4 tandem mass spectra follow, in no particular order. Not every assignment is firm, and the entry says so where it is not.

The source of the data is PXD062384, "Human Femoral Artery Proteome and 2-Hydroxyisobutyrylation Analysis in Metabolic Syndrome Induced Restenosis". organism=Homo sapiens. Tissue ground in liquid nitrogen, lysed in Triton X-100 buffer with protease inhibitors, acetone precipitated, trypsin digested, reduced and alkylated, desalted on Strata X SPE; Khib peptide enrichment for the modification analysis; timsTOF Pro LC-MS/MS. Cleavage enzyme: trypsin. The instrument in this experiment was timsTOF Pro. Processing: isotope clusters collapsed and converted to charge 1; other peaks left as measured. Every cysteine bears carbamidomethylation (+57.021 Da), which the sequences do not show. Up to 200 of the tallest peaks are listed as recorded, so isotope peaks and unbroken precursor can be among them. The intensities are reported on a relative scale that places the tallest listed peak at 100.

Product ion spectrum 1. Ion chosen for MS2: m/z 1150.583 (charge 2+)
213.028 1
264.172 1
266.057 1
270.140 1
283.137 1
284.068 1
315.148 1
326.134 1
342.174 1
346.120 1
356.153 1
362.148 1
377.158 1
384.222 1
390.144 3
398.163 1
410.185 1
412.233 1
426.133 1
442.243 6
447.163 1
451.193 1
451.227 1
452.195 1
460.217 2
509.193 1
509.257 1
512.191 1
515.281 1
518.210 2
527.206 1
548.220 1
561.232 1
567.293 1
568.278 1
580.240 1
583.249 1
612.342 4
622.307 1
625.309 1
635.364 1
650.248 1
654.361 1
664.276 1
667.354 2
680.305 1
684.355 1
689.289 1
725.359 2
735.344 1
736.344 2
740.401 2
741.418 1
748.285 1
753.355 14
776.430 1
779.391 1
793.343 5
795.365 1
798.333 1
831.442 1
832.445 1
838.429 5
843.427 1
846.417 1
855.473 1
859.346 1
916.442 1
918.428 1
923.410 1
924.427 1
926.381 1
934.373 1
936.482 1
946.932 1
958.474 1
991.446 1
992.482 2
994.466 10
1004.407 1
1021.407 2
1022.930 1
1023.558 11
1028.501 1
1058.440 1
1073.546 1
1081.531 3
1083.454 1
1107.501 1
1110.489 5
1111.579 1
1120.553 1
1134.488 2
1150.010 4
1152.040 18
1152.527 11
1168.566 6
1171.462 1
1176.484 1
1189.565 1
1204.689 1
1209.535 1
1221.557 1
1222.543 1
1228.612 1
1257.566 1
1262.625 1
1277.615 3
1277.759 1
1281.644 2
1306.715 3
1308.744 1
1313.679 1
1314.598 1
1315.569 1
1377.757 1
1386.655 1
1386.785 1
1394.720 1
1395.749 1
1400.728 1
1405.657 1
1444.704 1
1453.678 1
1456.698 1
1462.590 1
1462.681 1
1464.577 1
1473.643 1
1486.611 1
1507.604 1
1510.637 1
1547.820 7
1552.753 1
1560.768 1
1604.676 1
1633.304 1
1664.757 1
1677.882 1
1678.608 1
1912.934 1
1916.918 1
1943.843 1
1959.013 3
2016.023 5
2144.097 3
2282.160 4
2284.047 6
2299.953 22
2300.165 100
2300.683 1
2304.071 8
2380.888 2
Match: GVQGPQGEP[Oxidation]GAP[Oxidation]GLP[Oxidation]GIQGLP[Oxidation]GPR
Estimated confidence: very low, 35%
Fragment ions: 342.174 -> b4, 442.243 -> y4, 567.293 -> b6, 612.342 -> y6, 725.359 -> a8, 735.344 -> b8-18, 740.401 -> y7, 753.355 -> b8, 923.410 -> b10, 994.466 -> b11, 1023.558 -> y10, 1107.501 -> b12, 1277.615 -> b14, 1306.715 -> y13, 1377.757 -> y14, 1547.820 -> y16, 1560.768 -> b17, 1959.013 -> y20, 2016.023 -> y21, 2144.097 -> y22, 2300.165 -> parent

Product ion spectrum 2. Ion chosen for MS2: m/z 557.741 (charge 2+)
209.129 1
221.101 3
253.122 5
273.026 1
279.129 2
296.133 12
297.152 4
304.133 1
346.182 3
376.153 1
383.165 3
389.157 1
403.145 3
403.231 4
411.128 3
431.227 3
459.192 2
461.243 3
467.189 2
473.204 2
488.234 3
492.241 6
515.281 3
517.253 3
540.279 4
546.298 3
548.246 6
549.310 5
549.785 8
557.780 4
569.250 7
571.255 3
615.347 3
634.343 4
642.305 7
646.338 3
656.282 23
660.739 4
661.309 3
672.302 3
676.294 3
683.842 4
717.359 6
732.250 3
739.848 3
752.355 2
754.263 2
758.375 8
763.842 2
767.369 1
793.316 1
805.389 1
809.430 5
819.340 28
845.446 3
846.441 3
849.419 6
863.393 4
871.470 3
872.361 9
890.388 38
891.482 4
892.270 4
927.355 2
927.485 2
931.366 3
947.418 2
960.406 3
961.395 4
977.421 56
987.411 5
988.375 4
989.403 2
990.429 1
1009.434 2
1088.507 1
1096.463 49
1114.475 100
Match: HSAYSYCGR[Methyl]
Estimated confidence: high, 85%
Modified residues: methylation on R9
Monoisotopic mass: 1113.4662 Da
Stretches of unproven order: Y6-R9
Fragment ions: 221.101 -> b4-18^2, 296.133 -> b3, 389.157 -> y3-17, 459.192 -> b4, 569.250 -> y4, 656.282 -> y5, 819.340 -> y6, 872.361 -> y7-18, 890.388 -> y7, 960.406 -> y8-17, 977.421 -> y8, 1114.475 -> parent

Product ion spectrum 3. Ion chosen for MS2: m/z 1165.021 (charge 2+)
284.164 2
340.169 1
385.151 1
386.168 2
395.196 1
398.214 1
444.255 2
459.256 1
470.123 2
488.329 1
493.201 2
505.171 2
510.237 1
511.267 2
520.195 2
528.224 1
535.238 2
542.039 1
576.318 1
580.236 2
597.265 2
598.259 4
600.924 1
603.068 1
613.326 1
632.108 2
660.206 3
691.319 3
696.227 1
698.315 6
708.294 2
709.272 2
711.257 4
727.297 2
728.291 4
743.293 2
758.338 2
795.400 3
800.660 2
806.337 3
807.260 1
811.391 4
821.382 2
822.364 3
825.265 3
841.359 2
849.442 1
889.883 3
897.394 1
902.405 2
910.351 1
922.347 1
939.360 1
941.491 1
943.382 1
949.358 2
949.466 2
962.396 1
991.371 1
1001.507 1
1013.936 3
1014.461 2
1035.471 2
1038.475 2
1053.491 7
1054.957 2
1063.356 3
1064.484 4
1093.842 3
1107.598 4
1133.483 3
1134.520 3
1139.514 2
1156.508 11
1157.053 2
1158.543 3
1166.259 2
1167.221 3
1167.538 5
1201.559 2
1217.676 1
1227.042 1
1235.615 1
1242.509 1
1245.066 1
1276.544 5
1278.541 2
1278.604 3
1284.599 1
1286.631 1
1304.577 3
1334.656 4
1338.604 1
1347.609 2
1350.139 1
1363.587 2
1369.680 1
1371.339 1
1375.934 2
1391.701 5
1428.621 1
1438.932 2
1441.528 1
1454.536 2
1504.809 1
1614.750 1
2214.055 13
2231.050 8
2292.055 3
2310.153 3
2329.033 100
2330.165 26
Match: SNTS[Phospho]PEELGPLANQLTSDYGR
Estimated confidence: moderate, 70%
Competing matches: S[Phospho]NTSPEELGPLANQLTSDYGR (very low, 15%); SNT[Phospho]SPEELGPLANQLTSDYGR (very low, 10%)
Fragment ions under the best match: 395.196 -> y3, 470.123 -> b4, 493.201 -> y4-17, 510.237 -> y4, 580.236 -> y5-17, 597.265 -> y5, 696.227 -> b6, 698.315 -> y6, 727.297 -> b7-98, 807.260 -> b7-18, 811.391 -> y7, 825.265 -> b7, 897.394 -> b9-98, 1035.471 -> y9-18, 1053.491 -> y9, 1064.484 -> y19^2, 1156.508 -> parent-17^2, 1276.544 -> b12, 1334.656 -> y12, 1391.701 -> y13, 2329.033 -> parent

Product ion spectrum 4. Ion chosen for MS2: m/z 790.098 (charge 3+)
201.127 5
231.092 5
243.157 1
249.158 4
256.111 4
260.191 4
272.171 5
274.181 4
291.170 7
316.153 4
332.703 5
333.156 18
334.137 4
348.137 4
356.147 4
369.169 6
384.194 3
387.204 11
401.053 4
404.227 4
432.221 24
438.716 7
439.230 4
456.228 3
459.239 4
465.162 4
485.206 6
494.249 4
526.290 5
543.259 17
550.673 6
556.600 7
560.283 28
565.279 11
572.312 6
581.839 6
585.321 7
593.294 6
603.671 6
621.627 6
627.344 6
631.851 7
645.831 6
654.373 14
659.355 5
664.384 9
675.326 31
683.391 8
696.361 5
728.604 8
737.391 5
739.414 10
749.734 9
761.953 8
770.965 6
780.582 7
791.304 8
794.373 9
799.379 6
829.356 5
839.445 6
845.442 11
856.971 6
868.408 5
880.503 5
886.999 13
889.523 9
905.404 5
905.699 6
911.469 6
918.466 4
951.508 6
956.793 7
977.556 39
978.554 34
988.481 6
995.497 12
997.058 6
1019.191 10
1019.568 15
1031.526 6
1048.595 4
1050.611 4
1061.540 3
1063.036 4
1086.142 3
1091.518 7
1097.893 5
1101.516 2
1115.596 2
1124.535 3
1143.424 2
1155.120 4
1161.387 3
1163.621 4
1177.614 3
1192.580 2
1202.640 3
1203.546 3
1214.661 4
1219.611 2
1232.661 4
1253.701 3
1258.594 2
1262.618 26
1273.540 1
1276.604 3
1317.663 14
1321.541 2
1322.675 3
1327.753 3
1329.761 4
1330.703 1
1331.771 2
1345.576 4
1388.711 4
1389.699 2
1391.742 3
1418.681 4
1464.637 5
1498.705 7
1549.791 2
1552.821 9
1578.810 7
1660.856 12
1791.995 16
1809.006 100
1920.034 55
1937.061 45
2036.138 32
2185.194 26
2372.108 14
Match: ANFVQPGDLVLSHTPGQPLHIK
Estimated confidence: low, 40%
Fragment ions: 333.156 -> b3, 404.227 -> a4, 432.221 -> b4, 439.230 -> LSHT internal, 543.259 -> b5-17, 560.283 -> b5, 664.384 -> y12^2, 889.523 -> y8, 1214.661 -> y11, 1327.753 -> y12, 1791.995 -> y17-17, 1809.006 -> y17, 1920.034 -> y18-17, 1937.061 -> y18, 2036.138 -> y19